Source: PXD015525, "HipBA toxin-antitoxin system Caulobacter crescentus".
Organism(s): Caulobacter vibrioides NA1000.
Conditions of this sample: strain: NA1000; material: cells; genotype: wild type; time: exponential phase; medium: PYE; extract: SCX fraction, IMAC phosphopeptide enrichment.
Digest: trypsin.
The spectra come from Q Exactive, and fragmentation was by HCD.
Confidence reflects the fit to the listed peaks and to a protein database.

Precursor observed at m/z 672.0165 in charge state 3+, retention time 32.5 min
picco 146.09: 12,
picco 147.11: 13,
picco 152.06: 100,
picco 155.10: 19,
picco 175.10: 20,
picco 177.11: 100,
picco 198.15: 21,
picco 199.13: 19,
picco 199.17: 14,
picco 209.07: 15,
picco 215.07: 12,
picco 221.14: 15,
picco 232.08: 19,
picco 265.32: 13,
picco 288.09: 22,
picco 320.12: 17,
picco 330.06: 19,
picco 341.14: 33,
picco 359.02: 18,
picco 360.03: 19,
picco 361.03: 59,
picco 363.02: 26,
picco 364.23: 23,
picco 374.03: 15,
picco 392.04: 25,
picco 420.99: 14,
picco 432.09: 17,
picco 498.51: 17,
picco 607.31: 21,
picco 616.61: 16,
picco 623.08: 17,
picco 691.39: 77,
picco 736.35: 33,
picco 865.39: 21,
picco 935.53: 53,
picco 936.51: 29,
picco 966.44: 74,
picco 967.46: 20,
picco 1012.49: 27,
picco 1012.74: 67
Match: LLHPVMPFITEELW(diox)EK (fairly high)
Molecular formula: C95H144N20O26S
Monoisotopic mass: 2013.0281 Da
Mass error: -0.2 ppm
Bonds covered: 8 of 15
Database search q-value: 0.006
Protein match: Valine--tRNA ligase (valS, Q9A8N3)
Taxon: Caulobacter vibrioides
Observed mass: 2013.028 Da
Peak labels: y1 (147.11), y4 (607.31), y5 (736.35), y6 (865.39), y7 (966.44), b3 (364.23), b6 (691.39), b8 (935.53)